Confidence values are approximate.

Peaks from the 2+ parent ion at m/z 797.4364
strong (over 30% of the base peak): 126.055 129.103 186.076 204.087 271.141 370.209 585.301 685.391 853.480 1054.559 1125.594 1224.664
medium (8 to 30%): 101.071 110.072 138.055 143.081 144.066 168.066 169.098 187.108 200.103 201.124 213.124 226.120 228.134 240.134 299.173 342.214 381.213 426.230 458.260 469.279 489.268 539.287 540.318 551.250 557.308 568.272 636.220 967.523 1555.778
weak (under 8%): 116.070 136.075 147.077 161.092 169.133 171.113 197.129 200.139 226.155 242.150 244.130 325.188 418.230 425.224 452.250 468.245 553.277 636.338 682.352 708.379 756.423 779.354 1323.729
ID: AAQVVASNPAPVAAEAK
Confidence in the match: almost certain
PTMs: none | Elemental formula: C69H116N20O23 | Calculated mass: 1592.8522 Da | Precursor error: +3.8 ppm | Matched intensity: 59% | Protein: Protein LSM14 homolog A (LOC103514700, A0A1S3DAQ1) | Residues: 381-397 | Taxon: Diaphorina citri | Observed mass: 1592.858 Da
Marked peaks:
* 101.071 = Q immonium
* 129.103 = y1-H2O
* 143.081 = b2
* 169.098 = internal PA
* 169.133 = internal PV-CO
* 171.113 = internal VA
* 197.129 = internal PV
* 200.103 = internal AQ
* 200.139 = y2-H2O
* 201.124 = y2-NH3
* 228.134 = internal QV
* 242.150 = internal VAA
* 271.141 = b3
* 299.173 = internal AQV
* 342.214 = a4
* 370.209 = b4
* 418.230 = y4
* 452.250 = b5-NH3
* 468.245 = internal PVAAE
* 469.279 = b5
* 489.268 = y5
* 539.287 = internal PVAAEA
* 540.318 = b6
* 685.391 = y7
* 756.423 = y8
* 853.480 = y9
* 967.523 = y10
* 1054.559 = y11
* 1125.594 = y12
* 1224.664 = y13
* 1323.729 = y14

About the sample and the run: Sample source (organism): Diaphorina citri. Proteolytic digestion was not part of the sample preparation. The instrument in this experiment was Orbitrap Fusion Lumos.